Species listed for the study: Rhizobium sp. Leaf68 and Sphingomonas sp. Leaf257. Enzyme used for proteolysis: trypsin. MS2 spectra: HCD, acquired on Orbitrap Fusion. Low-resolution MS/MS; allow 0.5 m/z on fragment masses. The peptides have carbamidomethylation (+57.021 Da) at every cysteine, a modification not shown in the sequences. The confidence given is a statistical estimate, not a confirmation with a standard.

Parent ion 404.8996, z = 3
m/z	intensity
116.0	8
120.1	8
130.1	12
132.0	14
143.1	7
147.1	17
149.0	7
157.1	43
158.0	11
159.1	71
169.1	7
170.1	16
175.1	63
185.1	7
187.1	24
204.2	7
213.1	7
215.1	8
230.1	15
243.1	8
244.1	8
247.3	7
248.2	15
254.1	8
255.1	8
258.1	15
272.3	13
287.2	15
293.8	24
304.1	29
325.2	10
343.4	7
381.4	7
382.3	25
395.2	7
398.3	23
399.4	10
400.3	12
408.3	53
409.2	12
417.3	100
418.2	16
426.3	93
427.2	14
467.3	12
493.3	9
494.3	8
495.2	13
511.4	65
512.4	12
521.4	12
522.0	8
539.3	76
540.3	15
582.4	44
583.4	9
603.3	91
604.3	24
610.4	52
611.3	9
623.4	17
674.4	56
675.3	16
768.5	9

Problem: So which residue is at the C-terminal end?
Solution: That is arginine (R).

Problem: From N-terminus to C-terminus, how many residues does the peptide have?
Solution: It has 10 residues.

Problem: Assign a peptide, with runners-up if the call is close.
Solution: RPATIAWLER (secure)

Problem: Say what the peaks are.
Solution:
175.1: y1 +R
304.1: y2 +E
417.3: y3 +L
603.3: y4 +W
674.4: y5 +A
254.1: b2 +RP
325.2: b3 +A
426.3: b4 +T
539.3: b5 +I
610.4: b6 +A
157.1: y1-18
287.2: y2-17
408.3: b4-18
521.4: b5-18
398.3: a4
159.1: W immonium
418.2: y3 M+1
427.2: b4 M+1
540.3: b5 M+1
604.3: y4 M+1
611.3: b6 M+1
675.3: y5 M+1